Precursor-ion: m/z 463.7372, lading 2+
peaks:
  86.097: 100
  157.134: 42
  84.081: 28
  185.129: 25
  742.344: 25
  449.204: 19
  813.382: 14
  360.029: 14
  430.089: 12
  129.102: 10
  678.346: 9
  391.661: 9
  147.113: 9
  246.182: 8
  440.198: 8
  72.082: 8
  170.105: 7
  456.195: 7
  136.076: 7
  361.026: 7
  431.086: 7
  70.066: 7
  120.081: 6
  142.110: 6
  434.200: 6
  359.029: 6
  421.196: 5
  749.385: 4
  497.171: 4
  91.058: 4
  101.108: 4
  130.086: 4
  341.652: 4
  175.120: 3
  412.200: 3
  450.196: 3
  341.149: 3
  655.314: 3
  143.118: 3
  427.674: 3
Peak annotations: y1 +K (147.113), y2 +V (246.182), y5 +FM(+15.99)D (655.314), y6 +S (742.344), y7 +A (813.382), b2 +LA (185.129), y1-H2O (129.102), y1-NH3 (130.086), y6-CH4SO (678.346), y7-CH4SO (749.385), a2 (157.134), int. SFM(+15.99)D (497.171), immonium V (72.082), immonium K-NH3 (84.081), immonium L/I (86.097), immonium K (101.108), immonium F (120.081)
Interpretation: LASFM(+15.99)DVK
Match probability: 99%
Calculated monoisotopic mass: 925.4579 Da; Error: +2.1 ppm; Explained intensity: 67%; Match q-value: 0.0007; Protein: Eukaryotic translation initiation factor 3 subunit L (WBGene00110868, A0A2A6B7F0); Residues: 453-460; Organism: Pristionchus pacificus; Precursor neutral mass: 925.460 Da

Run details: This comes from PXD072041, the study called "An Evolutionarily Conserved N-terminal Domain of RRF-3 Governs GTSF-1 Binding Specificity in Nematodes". Species in the dataset: Caenorhabditis briggsae and Pristionchus pacificus. Recorded for this sample: material: whole animals (gravid adults); genotype: wild type; treatment: IgG control (rabbit IgG); time: adult; extract: immunoprecipitation. Protease: trypsin. The peptide ions were fragmented by HCD; the mass spectrometer was Q Exactive Plus.